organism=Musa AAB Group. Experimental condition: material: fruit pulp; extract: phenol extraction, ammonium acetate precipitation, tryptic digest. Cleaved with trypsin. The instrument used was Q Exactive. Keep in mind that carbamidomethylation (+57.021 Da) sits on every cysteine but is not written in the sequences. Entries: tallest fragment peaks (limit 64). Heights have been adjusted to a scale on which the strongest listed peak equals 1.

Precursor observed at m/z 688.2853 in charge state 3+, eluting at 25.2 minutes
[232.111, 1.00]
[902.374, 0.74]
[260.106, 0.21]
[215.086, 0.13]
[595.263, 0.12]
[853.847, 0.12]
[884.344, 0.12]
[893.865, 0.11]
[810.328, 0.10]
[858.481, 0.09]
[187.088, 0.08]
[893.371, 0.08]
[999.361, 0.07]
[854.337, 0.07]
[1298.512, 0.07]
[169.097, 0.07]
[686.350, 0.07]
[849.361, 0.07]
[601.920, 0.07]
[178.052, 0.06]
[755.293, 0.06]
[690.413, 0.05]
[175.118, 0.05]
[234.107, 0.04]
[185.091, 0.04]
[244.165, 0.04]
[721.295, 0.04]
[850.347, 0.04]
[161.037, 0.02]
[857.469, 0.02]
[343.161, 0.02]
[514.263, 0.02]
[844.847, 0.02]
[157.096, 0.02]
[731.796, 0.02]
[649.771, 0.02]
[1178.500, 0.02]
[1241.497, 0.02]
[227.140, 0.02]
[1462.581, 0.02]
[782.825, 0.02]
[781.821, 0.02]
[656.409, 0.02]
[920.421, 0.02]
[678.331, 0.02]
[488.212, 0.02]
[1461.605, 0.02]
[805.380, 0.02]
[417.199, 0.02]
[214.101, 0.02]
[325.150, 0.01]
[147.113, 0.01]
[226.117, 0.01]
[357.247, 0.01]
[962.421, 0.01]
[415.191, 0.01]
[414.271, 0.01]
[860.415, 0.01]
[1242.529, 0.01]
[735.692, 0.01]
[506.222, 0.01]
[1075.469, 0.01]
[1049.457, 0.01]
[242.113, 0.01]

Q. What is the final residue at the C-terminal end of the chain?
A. R = arginine.

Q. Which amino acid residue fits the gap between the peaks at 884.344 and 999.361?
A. The match is aspartate (D): gap 115.017, residue mass 115.027.

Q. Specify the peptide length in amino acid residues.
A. The peptide is 17 residues long.

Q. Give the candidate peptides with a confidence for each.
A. CVPSGTYGNKDECPCYR
Confidence in the match: very strong

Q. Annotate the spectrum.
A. 157.096 is PS-CO internal, 175.118 is y1, 185.091 is PS internal, 232.111 is a2, 242.113 is PSG internal, 260.106 is b2, 343.161 is PSGT internal, 415.191 is GNKD internal, 506.222 is PSGTY internal, 595.263 is y4, 601.920 is y15^3+, 649.771 is y10^2+, 755.293 is y5, 781.821 is y12^2+, 810.328 is y13^2+, 844.847 is y14-H2O^2+, 853.847 is y14^2+, 854.337 is b15-H2O^2+, 884.344 is y6, 893.371 is y15-H2O^2+, 893.865 is y15-NH3^2+, 902.374 is y15^2+, 999.361 is y7, 1241.497 is y9, 1298.512 is y10